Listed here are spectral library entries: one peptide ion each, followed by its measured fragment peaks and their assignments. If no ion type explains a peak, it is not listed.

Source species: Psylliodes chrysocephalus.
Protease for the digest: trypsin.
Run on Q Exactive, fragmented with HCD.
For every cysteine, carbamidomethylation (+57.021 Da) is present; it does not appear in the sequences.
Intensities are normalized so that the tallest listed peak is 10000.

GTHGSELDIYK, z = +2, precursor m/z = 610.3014
86.097(3262) (L/I immonium)
102.055(1021) (E immonium)
110.071(5039) (H immonium)
129.102(3963) (y1-H2O)
130.087(2581) (y1-NH3)
136.076(4658) (Y immonium)
147.113(5438) (y1)
195.087(686) (internal-HG)
278.122(903) (b3-H2O)
296.135(2876) (b3)
310.175(6277) (y2)
423.259(2599) (y3)
531.267(10000) (y9(2+))
601.290(4707) (p-H2O(2+))
797.344(3028) (b8)
867.445(894) (y7)
910.428(2708) (b9)
924.466(5300) (y8)
Match confidence: firm

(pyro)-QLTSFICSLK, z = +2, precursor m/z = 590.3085
84.045(1909) (a1)
84.081(1098) (K-NH3 immonium)
86.097(10000) (L/I immonium)
120.081(6421) (F immonium)
129.102(3242) (y1-H2O)
147.113(2664) (y1)
161.091(1619) (internal-TS-CO)
171.076(1213) (internal-TS-H2O)
187.144(2302) (internal-LT-CO)
189.086(1252) (internal-TS)
197.128(2423) (a2)
201.124(1035) (internal-SL)
215.140(2014) (internal-LT)
225.123(1346) (b2)
233.164(967) (internal-FI-CO)
235.107(944) (internal-SF)
260.196(1046) (y2)
261.158(928) (internal-FI)
326.171(3191) (b3)
347.229(2432) (y3)
395.192(4365) (b4-H2O)
507.259(6143) (y4)
542.257(1448) (b5-H2O)
620.344(7754) (y5)
767.411(4846) (y6)
854.445(3701) (y7)
Match confidence: firm